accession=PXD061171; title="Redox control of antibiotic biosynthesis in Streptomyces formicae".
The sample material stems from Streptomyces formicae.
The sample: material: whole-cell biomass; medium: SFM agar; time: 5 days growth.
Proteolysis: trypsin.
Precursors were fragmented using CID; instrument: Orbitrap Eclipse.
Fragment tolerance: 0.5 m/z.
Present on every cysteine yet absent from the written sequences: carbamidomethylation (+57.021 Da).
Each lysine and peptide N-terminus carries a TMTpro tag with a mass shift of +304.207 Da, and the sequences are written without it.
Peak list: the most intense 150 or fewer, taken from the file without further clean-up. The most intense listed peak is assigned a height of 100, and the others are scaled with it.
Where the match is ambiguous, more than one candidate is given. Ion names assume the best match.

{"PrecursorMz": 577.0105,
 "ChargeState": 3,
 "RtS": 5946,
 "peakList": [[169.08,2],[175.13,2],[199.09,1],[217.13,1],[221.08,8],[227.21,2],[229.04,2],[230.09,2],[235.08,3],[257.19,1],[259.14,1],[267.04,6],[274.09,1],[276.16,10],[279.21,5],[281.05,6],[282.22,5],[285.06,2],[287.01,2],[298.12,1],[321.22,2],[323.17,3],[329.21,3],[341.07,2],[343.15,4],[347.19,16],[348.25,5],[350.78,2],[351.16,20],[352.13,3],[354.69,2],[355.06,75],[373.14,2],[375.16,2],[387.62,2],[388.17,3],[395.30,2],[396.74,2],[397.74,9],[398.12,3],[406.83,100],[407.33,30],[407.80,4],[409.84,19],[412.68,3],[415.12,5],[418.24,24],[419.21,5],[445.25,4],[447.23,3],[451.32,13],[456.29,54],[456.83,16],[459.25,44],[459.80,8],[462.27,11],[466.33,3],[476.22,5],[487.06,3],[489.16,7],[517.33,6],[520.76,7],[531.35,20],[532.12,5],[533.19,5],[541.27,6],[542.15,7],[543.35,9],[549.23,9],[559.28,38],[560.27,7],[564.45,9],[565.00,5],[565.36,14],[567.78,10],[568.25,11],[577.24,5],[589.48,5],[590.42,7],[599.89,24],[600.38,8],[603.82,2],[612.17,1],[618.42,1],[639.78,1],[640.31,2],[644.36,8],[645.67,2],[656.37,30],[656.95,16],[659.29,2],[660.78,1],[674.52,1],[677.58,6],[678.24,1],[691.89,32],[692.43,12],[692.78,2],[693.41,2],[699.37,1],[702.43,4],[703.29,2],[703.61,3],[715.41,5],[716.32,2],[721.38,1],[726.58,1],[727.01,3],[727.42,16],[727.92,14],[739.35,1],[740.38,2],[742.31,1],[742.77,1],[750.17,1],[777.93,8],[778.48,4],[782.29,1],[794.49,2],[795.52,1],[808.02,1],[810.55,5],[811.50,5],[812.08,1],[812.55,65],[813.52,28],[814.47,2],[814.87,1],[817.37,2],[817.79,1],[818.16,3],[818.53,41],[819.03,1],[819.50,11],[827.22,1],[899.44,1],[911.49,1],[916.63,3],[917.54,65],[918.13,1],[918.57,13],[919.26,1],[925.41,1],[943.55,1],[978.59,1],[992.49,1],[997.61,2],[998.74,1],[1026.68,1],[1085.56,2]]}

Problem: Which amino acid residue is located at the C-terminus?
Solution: It is arginine (R).

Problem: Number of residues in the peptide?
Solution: Its length is 14 residues.

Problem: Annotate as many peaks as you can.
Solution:
175.13: y1 +R
276.16: y2 +T
347.19: y3 +A
418.24: y4 +A
531.35: y5 +L
644.36: y6 +L
715.41: y7 +A
812.55: y8 +P
406.83: y8 2+
456.29: y9 2+ +V
590.42: b3 +IGD
818.53: b5 +LD
409.84: b5 2+
917.54: b6 +V
459.25: b6 2+
1085.56: b8 +PA
543.35: b8 2+
599.89: b9 2+ +L
691.89: b11 2+ +LA
727.42: b12 2+ +A
777.93: b13 2+ +T
329.21: y3-H2O
397.74: y8-H2O 2+
656.37: y13 2+ or b10 2+
419.21: y4 13C
716.32: y7 13C
813.52: y8 13C

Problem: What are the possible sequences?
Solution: IGDLDVPALLAATR
Reliability: 0.99

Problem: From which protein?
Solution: Salicylate hydroxylase (KY5_2781c, A0A291Q7W5), residues 271 to 284.

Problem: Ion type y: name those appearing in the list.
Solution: y1, y2, y3, y4, y5, y6, y7, y8 and y9.

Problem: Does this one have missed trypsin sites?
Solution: No missed sites.